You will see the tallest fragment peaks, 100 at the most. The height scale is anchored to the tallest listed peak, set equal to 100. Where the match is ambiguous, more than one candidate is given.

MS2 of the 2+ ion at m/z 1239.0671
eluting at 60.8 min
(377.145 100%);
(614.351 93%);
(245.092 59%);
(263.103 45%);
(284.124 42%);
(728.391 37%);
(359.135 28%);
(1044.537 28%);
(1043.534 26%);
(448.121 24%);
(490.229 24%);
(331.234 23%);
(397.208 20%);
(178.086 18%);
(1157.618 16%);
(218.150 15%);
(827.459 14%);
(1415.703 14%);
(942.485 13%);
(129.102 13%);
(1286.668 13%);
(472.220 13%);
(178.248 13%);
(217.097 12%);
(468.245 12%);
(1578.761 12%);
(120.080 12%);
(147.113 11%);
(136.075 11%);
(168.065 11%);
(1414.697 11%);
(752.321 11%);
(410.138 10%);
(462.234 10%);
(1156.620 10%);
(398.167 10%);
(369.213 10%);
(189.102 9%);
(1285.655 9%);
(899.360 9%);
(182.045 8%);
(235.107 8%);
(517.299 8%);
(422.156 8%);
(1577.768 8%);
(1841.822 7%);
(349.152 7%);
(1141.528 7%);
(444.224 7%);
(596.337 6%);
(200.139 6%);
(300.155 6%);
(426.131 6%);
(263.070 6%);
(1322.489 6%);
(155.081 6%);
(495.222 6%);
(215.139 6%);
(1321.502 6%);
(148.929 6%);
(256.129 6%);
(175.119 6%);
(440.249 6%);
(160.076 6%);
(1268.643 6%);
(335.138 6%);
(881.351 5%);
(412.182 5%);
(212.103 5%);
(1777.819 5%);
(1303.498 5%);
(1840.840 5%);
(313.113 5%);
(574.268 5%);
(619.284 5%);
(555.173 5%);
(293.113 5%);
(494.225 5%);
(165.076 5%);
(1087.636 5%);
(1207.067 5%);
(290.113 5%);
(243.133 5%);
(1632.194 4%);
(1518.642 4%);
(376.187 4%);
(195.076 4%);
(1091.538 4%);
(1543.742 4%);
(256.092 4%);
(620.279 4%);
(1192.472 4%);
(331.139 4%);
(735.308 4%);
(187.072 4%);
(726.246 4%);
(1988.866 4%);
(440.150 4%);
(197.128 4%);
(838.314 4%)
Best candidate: no peptide assigned

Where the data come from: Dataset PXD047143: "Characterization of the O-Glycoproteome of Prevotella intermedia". Derived from Prevotella intermedia ATCC 25611 = DSM 20706. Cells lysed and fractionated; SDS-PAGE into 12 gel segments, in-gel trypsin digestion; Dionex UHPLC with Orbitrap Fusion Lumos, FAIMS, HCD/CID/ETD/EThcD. Conditions of this sample: strain: ATCC 25611. enzyme=trypsin. Instrument = Orbitrap Fusion Lumos.